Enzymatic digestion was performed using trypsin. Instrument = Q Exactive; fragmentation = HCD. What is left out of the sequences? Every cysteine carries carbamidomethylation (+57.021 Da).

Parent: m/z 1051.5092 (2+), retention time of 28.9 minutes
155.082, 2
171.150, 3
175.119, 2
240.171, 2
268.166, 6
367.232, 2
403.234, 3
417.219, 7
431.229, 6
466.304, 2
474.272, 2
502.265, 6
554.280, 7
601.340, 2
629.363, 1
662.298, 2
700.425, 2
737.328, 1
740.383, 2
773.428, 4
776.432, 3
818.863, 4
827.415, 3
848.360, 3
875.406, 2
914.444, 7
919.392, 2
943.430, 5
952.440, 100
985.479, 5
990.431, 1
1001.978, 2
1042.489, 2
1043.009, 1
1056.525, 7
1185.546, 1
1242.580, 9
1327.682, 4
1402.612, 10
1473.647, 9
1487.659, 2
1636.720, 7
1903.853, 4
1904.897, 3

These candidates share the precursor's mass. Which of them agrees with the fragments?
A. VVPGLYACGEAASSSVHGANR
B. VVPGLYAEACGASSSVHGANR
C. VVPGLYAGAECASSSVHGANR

Final answer: A, VVPGLYACGEAASSSVHGANR.

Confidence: high, 99%
Peak labels: 175.119 y1, 417.219 y4, 554.280 y5, 740.383 y7, 827.415 y8, 914.444 y9, 985.479 y10, 1056.525 y11, 1185.546 y12, 1242.580 y13, 1402.612 y14, 1473.647 y15, 737.328 y15²⁺, 1636.720 y16, 818.863 y16²⁺, 875.406 y17²⁺, 1903.853 y19, 952.440 y19²⁺, 1001.978 y20²⁺, 466.304 b5, 629.363 b6, 943.430 y19-H2O²⁺, 171.150 a2, 1042.489 precursor-H2O²⁺, 1043.009 precursor-NH3²⁺, 155.082 internal PG, 268.166 internal PGL, 367.232 internal VPGL, 431.229 internal PGLY, 502.265 internal PGLYA, 662.298 internal PGLYAC